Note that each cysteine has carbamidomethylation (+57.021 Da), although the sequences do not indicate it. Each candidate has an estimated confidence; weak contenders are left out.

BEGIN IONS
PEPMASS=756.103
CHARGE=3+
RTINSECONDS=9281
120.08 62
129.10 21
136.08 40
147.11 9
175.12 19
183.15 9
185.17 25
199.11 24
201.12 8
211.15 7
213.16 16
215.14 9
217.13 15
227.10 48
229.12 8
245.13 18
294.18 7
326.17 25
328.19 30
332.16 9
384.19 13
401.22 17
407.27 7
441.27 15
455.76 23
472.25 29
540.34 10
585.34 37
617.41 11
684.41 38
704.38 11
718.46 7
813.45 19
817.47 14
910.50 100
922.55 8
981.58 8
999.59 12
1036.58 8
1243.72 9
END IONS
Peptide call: VLDLVKPFSPFLPEVIAPER (very strong, 99%)
Modified residues: none
Molecular formula: C109H172N24O28
Matched intensity: 81%
Bonds covered: 13 of 19
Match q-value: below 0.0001
Measured neutral mass: 2265.287 Da
Order not shown by the fragments: V1-L2, K6-S9, P10-F11, P18-E19
Explained peaks: 175.12 y(1), 401.22 y(3), 472.25 y(4), 585.34 y(5), 684.41 y(6), 813.45 y(7), 910.50 y(8), 455.76 y(8) 2+, 213.16 b(2), 328.19 b(3), 441.27 b(4), 540.34 b(5), 999.59 b(9), 1243.72 b(11), 384.19 y(3)-NH3, 981.58 b(9)-H2O, 185.17 a(2), 183.15 int(LP-CO), 199.11 int(PE-CO), 201.12 int(LD-CO), 211.15 int(LP), 217.13 int(PF-CO), 227.10 int(PE), 229.12 int(LD), 245.13 int(PF), 326.17 int(PEV), 332.16 int(PFS), 120.08 imm(F)

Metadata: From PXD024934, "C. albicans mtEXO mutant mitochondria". Sample organism: Candida albicans. Sample conditions: material: isolated mitochondria; extract: FASP trypsin digest. Enzyme: trypsin. MS/MS on LTQ Orbitrap Elite, fragmentation by HCD.